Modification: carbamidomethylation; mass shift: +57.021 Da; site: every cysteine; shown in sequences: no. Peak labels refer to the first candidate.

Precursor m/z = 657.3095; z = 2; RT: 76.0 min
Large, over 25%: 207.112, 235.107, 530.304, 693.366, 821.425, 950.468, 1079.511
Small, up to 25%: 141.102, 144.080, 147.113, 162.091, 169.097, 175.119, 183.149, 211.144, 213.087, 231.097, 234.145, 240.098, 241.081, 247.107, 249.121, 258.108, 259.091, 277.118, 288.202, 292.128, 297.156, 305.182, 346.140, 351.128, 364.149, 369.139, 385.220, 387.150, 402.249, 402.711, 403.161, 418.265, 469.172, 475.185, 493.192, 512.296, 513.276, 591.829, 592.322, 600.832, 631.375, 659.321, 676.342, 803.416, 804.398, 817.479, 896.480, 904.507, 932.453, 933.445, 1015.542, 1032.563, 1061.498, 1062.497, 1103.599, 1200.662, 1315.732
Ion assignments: y1 at 175.119, a2 at 207.112, int(EE-CO) at 231.097, b2 at 235.107, int(EQ-H2O) at 240.098, int(EE-H2O) at 241.081, int(FE-CO) at 249.121, int(EQ) at 258.108, int(EE) at 259.091, int(FE) at 277.118, y2 at 288.202, int(QY) at 292.128, b3-H2O at 346.140, b3 at 364.149, int(EEQ-H2O) at 369.139, y3-NH3 at 385.220, int(EEQ) at 387.150, y3 at 402.249, b4-H2O at 475.185, b4 at 493.192, y4-H2O at 512.296, y4-NH3 at 513.276, y4 at 530.304, y5-NH3 at 676.342, y5 at 693.366, y6-NH3 at 804.398, y6 at 821.425, y7-H2O at 932.453, y7-NH3 at 933.445, y7 at 950.468, y8-H2O at 1061.498, y8 at 1079.511
What it could be:
1) SFEEQYQNLR (prob. 0.99)
Modified residues: none
Intensity explained: 82%
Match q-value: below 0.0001
Organism: Bdellovibrio bacteriovorus
Order not shown by the fragments: S1-F2
Likely co-fragmented peptide: IPAQSSVVNLASK (2+), giving y1 at 147.113, b2 at 211.144, y2 at 234.145, y3 at 305.182, y4 at 418.265, y6 at 631.375, y8 at 817.479, b9 at 896.480, y9 at 904.507, y10 at 1032.563, y11 at 1103.599, y12 at 1200.662

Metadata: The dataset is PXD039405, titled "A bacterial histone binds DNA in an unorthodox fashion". Experimental condition: organism: Bdellovibrio bacteriovorus; material: cells; extract: whole cell extract; method: Q Exactive, HCD, 120 min gradient. The sample was digested using trypsin. Dissociation method: HCD.